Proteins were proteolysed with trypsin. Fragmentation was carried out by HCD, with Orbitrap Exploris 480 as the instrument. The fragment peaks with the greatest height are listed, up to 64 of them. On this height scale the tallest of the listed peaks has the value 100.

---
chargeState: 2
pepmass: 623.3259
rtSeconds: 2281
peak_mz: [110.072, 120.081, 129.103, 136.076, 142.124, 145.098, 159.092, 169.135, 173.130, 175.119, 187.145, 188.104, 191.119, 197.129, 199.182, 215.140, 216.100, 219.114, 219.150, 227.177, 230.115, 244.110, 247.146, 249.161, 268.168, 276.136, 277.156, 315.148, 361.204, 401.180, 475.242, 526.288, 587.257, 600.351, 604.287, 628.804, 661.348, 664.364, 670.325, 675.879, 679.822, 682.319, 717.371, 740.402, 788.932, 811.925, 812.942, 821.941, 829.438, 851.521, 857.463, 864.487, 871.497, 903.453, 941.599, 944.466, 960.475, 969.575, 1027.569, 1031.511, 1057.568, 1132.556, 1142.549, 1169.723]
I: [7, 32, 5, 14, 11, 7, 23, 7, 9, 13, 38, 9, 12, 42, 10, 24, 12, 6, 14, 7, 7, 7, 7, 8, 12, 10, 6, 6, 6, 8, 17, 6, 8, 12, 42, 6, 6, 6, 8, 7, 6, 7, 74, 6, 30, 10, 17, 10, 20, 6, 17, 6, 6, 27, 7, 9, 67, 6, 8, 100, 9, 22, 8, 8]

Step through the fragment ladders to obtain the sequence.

From precursor m/z 623.3259 and charge 2+, the neutral mass comes to 1244.637 Da.

y ions read from the C-terminal end; the starting point is water plus a proton (19.018):
y1 175.119: +156.101 = R
y2 361.204: +186.085 = W
y3 475.242: +114.038 = N
y4 604.287: +129.045 = E
y5 717.371: +113.084 = L/I
y6 903.453: +186.082 = W
y7 960.475: +57.022 = G
y8 1031.511: +71.036 = A
y9 1132.556: +101.045 = T
MH+ - last y ion: 113.09 = L/I

Match = LTAGWLENWR, mass (calc.) = 1244.630 Da. Note that the steps do not separate L from I.

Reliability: high
Peak identities:
W immonium: 159.092
y1: 175.119
a2: 187.145
b2-H2O: 197.129
b2: 215.140
internal TAG: 230.115
internal GW: 244.110
b3-H2O: 268.168
internal AGW: 315.148
y2: 361.204
y3: 475.242
y4-NH3: 587.257
y4: 604.287
y5: 717.371
y6: 903.453
y7: 960.475
y8: 1031.511
y9: 1132.556